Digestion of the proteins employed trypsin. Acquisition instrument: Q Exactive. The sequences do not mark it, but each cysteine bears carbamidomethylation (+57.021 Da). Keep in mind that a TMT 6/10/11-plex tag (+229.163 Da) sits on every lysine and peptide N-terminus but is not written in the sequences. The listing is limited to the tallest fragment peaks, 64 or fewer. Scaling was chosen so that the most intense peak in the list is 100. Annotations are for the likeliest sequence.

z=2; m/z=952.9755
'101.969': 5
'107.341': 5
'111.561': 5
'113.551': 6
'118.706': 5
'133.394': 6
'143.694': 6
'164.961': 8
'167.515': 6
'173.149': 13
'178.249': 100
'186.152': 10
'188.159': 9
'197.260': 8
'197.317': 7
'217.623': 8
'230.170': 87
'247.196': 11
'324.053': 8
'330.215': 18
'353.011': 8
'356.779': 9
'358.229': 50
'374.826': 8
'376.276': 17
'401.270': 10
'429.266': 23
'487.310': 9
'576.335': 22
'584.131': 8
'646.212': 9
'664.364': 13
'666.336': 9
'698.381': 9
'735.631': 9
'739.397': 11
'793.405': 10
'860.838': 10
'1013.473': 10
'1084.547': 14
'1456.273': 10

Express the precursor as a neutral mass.
In daltons, 1903.936, from (m/z − 1.00728) × 2.

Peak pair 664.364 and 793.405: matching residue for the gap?
The residue matching the gap of 129.041 is glutamate (E), residue mass 129.043.

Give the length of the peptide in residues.
11 residues in total.

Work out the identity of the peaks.
376.276 y1 +K, 664.364 y3 +CQ, 793.405 y4 +E, 358.229 b1 +Q, 429.266 b2 +A, 576.335 b3 +F, 739.397 b4 +Y, 1013.473 b6 +CN, 487.310 y2-NH3, 401.270 a2, 230.170 cleaved tag

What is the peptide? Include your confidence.
QAFYCNVECQK 99%

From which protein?
N-lysine methyltransferase SMYD2 (SMYD2, Q9NRG4), residues 70 to 80.

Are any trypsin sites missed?
None were missed.

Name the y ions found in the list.
y1, y3 and y4.